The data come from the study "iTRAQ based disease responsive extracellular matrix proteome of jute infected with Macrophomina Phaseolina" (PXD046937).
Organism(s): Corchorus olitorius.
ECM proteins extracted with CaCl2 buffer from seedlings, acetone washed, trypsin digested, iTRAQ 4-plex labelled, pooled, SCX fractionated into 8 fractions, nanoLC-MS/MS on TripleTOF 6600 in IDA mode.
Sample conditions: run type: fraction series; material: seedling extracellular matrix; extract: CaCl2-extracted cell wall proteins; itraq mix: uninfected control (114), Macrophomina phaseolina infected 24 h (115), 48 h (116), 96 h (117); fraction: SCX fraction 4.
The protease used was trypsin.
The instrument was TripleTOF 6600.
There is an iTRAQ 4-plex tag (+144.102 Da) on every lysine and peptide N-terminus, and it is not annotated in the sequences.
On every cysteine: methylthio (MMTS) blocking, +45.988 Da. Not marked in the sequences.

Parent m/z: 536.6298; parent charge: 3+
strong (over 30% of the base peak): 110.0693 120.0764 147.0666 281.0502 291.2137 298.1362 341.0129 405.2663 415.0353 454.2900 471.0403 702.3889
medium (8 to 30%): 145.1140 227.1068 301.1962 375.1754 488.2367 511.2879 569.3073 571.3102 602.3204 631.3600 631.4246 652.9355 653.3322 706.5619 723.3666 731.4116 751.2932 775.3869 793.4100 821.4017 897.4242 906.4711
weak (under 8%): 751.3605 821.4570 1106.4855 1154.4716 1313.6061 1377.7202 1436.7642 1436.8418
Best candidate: IFPEALSHDYK [secure, 99%]
Modifications: only the fixed ones
Chemical formula: C70[13C]6H114N16[15N]2O20
Calculated mass: 1606.8599 Da
Intensity explained: 27%
Backbone bonds with an ion: 6 of 10
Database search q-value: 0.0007
Source protein: Bet v I/Major latex protein domain-containing protein (COLO4_19534, A0A1R3J4X8)
Protein positions: 30-40
Precursor neutral mass: 1606.868 Da
Residues the ladder does not order: I1-F2, P3-E4, S7-H8, D9-Y10
Identified fragments: 110.07 = Imm-H, 291.21 = y(1), 405.27 = b(2), 511.29 = b(8)-18^2, 569.31 = y(3), 602.32 = y(9)^2, 631.36 = b(4), 702.39 = b(5), 775.39 = y(5)-18, 793.41 = y(5), 906.47 = y(6)